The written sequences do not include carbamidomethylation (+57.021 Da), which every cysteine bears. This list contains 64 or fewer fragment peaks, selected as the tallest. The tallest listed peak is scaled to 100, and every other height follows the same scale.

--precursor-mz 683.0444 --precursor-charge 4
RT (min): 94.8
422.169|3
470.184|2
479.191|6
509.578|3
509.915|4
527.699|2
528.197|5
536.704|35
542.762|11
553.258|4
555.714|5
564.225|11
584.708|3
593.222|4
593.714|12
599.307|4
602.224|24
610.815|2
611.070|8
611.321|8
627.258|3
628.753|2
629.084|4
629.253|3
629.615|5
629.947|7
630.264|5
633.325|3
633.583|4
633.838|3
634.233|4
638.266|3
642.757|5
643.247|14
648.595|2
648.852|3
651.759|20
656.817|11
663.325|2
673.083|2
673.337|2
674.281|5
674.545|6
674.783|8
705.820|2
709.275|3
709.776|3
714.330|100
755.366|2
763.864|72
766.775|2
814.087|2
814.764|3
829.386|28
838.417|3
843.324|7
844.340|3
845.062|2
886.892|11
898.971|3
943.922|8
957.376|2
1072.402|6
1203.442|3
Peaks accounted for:
b8++: 422.169
b9-H2O++: 470.184
b9++: 479.191
y13+++: 509.578
y13+++ isotope: 509.915
b10-H2O++: 527.699
b10-NH3++: 528.197
b10++: 536.704
y9++: 542.762
y14+++: 553.258
b11-H2O++: 593.222
b11-NH3++: 593.714
y10++: 599.307
b11++: 602.224
b6: 627.258
y16+++: 629.615
y16+++ isotope: 629.947
b12-H2O++: 642.757
b12-NH3++: 643.247
b12++: 651.759
y11++: 656.817
y12-NH3++: 705.820
b13++: 709.275
b13++ isotope: 709.776
y12++: 714.330
y13++: 763.864
y14++: 829.386
b8: 843.324
y15++: 886.892
y16++: 943.922
b9: 957.376
b10: 1072.402
b11: 1203.442
Putative IDs: {"AM[Oxidation]AHEASENDMVDDISQELNHNSR": 0.90}
Modifications: oxidation on M2; Mass error: +1.2 ppm; Share of listed intensity explained: 78%; Backbone bonds with an ion: 9 of 23; Source protein: Transient receptor potential cation channel subfamily M member 3 (Trpm3, J9SQF3); Neutral mass: 2728.148 Da; Order not fixed by the main ion series: A1-A6, S7-E8, S16-R24

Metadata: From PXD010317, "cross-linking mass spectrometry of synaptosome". Organism: Mus musculus. Synaptosomes/microsomes isolated by sucrose-gradient centrifugation, cross-linked with 1 mM DSSO, reduced, alkylated, Lys-C/trypsin digested, SCX fractionated; C18 reversed-phase LC on Orbitrap with CID-MS2-MS3-ETD-MS2 acquisition. Enzyme used for proteolysis: trypsin. These are CID spectra acquired on LTQ Orbitrap Elite.